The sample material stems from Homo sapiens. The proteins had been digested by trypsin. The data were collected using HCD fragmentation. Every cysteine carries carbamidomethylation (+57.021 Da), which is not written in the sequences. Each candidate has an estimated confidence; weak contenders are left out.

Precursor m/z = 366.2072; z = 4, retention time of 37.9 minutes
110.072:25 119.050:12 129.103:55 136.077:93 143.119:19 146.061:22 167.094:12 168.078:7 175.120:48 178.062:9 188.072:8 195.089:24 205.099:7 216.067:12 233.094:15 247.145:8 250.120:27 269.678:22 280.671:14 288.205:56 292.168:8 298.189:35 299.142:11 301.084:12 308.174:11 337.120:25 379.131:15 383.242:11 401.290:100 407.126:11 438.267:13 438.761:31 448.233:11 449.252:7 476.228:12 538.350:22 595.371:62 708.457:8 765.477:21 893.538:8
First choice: NYYKQGIGHLLR
Confidence in the match: almost certain
Alternative assignments: none found
Mods: none
Calculated monoisotopic mass: 1460.7888 Da
Bonds covered: 8 of 11
Protein: Spartin (SPART, Q8N0X7)
Position in protein: 44-55
Order taken from the database: N1-K4
Ions assigned:
y(1) +R 175.120
y(2) +L 288.205
y(3) +L 401.290
y(4) +H 538.350
y(4) 2+ 269.678
y(5) +G 595.371
y(5) 2+ 298.189
y(6) +I 708.457
y(7) +G 765.477
y(7) 2+ 383.242
y(8) +Q 893.538
y(8)-NH3 2+ 438.761
a(2) 250.120
int. GH-CO 167.094
int. GH 195.089
int. YK 292.168
int. IGH 308.174
imm. H 110.072
imm. Y 136.077